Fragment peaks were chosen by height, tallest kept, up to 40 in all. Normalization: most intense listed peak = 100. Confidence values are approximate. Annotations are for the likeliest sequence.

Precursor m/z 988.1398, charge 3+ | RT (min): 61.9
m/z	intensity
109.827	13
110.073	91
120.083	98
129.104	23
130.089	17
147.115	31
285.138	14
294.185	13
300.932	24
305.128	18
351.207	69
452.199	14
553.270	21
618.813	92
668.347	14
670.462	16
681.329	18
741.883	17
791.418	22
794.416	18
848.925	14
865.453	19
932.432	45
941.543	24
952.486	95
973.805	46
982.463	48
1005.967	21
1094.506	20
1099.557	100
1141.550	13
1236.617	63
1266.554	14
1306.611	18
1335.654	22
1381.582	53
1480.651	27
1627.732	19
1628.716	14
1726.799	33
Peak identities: y10 at 1099.557 | imm F at 120.083 | y9 at 952.486 | y11²⁺ at 618.813 | imm H at 110.073 | y3 at 351.207 | y11 at 1236.617 | b12 at 1381.582 | precursor-NH3³⁺ at 982.463 | b16²⁺ at 932.432 | b15 at 1726.799 | y1 at 147.115 | b13 at 1480.651 | y1-H2O at 129.104 | y14²⁺ at 791.418 | y5 at 553.270 | b17²⁺ at 1005.967 | b9 at 1094.506 | y8 at 865.453 | b14 at 1627.732 | y6 at 681.329 | b3 at 305.128 | y7 at 794.416 | b23²⁺ at 1306.611 | y1-NH3 at 130.089 | y13²⁺ at 741.883 | y12²⁺ at 668.347 | internal-HF at 285.138 | b4 at 452.199 | b11 at 1266.554 | y15²⁺ at 848.925 | b20²⁺ at 1141.550 | y2 at 294.185
ID: [Carbamyl]-GFGFIEREDGDDVFVHFSAIQSDGFK
Conf.: 0.50

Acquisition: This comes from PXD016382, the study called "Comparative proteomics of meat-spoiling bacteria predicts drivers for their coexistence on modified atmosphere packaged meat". Recorded for this sample: material: bacterial cells; medium: meat simulation medium; time: exponential growth phase. Enzyme: trypsin. These are HCD spectra acquired on Q Exactive HF-X.